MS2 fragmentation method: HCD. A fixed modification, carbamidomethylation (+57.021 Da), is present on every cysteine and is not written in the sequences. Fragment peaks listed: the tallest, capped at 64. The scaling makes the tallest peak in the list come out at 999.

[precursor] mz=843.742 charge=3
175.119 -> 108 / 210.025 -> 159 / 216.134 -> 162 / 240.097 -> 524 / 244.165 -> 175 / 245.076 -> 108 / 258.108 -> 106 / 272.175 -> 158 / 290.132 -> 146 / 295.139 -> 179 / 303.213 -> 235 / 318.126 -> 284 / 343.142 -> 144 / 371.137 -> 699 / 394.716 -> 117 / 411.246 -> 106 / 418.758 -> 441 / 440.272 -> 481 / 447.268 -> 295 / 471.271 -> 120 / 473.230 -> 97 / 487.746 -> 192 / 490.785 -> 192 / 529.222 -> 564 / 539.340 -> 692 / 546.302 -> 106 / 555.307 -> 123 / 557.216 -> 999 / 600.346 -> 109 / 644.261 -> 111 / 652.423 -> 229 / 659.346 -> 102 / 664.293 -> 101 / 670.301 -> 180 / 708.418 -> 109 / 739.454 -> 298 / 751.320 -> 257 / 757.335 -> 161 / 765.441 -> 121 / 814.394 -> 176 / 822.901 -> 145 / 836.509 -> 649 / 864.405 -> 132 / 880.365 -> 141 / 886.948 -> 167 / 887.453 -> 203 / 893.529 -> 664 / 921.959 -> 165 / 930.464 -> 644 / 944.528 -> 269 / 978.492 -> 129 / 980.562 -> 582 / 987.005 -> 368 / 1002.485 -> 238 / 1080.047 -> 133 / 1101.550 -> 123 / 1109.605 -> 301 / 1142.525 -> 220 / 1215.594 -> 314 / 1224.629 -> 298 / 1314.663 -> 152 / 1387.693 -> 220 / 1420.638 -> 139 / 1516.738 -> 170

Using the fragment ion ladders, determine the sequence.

The precursor appears at m/z 843.742 with charge 3+; its neutral mass is 2528.204 Da.

y-ion series, C-terminus onward, starting at 19.018 (water plus a proton):
y2 303.213: +284.195 = a gap, perhaps K + R
y3 440.272: +137.059 = H
y4 539.340: +99.068 = V
y5 652.423: +113.083 = L/I
y6 739.454: +87.031 = S
y7 836.509: +97.055 = P
y8 893.529: +57.020 = G
y9 980.562: +87.033 = S
y10 1109.605: +129.043 = E
y11 1224.629: +115.024 = D
y12 1387.693: +163.064 = Y
y13 1516.738: +129.045 = E
Whole peptide (MH+) minus the last y ion: 1012.47 = a stretch that the mass alone does not identify

b ladder (N-terminus first), start = proton (1.007):
b 240.097: +239.090 = a stretch that the mass alone does not identify
b 371.137: +131.040 = M
b 557.216: +186.079 = W
b 670.301: +113.085 = L/I
b 757.335: +87.034 = S
b 1142.525: +385.190 = a stretch that the mass alone does not identify

The complement of y 1516.738 lies 256.15 from b 757.335: a gap, perhaps K + Q

The steps fix <gap 239.090>MWLS<gap 256.15>EYDESGPSLVH<gap 284.195>, where a mass stands for residues that they leave open. Any L could be I.

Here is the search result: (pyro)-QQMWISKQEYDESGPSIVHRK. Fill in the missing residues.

(pyro)-QQ accounts for the 239.090 gap (calc. 239.091).
KQ accounts for the 256.15 gap (calc. 256.154).
RK accounts for the 284.195 gap (calc. 284.196).
Whole peptide: calculated 2528.212 Da, measured 2528.204.

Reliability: 99%
What each peak is: 303.213 y2 +RK, 440.272 y3 +H, 539.340 y4 +V, 652.423 y5 +I, 739.454 y6 +S, 836.509 y7 +P, 418.758 y7²⁺, 893.529 y8 +G, 447.268 y8²⁺, 980.562 y9 +S, 490.785 y9²⁺, 1109.605 y10 +E, 555.307 y10²⁺, 1224.629 y11 +D, 1387.693 y12 +Y, 1516.738 y13 +E, 822.901 y14²⁺ +Q, 886.948 y15²⁺ +K, 930.464 y16²⁺ +S, 987.005 y17²⁺ +I, 1080.047 y18²⁺ +W, 240.097 b2 +(pyro)-QQ, 371.137 b3 +M, 557.216 b4 +W, 670.301 b5 +I, 757.335 b6 +S, 1142.525 b9 +KQE, 546.302 y10-H2O²⁺, 814.394 y14-NH3²⁺, 921.959 y16-NH3²⁺, 978.492 y17-NH3²⁺, 343.142 a3, 529.222 a4, 216.134 int SK, 245.076 int DE, 258.108 int QE, 290.132 int MW-CO, 318.126 int MW
Probably co-isolated: WGKVNVDEVGGEALGR, charge 2, m/z 843.43; its peaks: 175.119 y1, 471.271 b4, 659.346 y7, 887.453 y9, 1002.485 y10, 1101.550 y11, 1215.594 y12, 1314.663 y13